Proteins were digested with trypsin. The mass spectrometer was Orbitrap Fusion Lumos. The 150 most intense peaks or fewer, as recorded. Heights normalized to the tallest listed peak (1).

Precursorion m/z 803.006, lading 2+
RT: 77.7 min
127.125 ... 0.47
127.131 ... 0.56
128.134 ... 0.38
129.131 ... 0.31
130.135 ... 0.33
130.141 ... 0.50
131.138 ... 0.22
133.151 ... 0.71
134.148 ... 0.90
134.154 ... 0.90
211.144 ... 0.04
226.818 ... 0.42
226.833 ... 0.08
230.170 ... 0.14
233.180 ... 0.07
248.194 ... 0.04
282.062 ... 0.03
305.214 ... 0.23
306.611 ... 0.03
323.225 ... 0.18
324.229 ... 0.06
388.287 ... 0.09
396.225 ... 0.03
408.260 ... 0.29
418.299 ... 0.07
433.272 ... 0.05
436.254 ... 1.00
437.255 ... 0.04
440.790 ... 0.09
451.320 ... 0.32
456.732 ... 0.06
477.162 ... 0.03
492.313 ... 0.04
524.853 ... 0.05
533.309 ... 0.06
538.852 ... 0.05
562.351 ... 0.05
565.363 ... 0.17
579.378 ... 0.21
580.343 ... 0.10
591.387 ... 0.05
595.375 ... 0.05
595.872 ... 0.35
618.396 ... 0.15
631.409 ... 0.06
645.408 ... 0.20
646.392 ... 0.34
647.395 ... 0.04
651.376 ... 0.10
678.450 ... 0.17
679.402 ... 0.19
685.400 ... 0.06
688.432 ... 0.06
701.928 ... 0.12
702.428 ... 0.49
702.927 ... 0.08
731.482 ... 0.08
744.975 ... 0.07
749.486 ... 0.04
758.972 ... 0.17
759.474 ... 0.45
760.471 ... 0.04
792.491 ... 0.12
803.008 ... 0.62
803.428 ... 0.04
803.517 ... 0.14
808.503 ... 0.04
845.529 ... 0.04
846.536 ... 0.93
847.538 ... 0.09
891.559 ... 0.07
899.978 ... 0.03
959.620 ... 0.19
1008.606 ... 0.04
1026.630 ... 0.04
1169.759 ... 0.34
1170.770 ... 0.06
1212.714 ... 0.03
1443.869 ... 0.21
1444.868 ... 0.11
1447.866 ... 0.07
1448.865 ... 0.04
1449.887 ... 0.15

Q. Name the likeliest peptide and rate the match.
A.
- (+304.21)-MPILPAVQK(+304.21) (0.99)

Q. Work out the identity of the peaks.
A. 436.25 -> b1, 846.54 -> y5, 134.15 -> reporter, 134.15 -> reporter, 133.15 -> reporter, 803.01 -> prec^2+, 127.13 -> reporter, 130.14 -> reporter, 127.13 -> reporter, 759.47 -> b4, 128.13 -> reporter, 1169.76 -> y8, 646.39 -> b3, 130.14 -> reporter, 451.32 -> y1, 129.13 -> reporter, 408.26 -> a1, 305.21 -> whole tag, 131.14 -> reporter, 579.38 -> y2, 959.62 -> y6, 678.45 -> y3, 618.40 -> a3, 847.54 -> y5 isotope, 731.48 -> a4, 324.23 -> PIL internal, 533.31 -> b2, 1170.77 -> y8 isotope, 591.39 -> PILPAV internal, 562.35 -> y2-NH3, 1026.63 -> b7, 211.14 -> PI internal, 760.47 -> b4 isotope, 749.49 -> y4, 647.40 -> b3 isotope, 437.26 -> b1 isotope, 396.23 -> PAVQ internal

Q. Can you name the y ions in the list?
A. y1, y2, y3, y4, y5, y6 and y8.

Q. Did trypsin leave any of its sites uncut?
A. Count: 0.

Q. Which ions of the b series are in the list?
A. b1, b2, b3, b4 and b7.

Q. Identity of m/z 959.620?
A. At m/z 959.620: y6, corresponding to the last 6 residues (LPAVQK), charge 1+.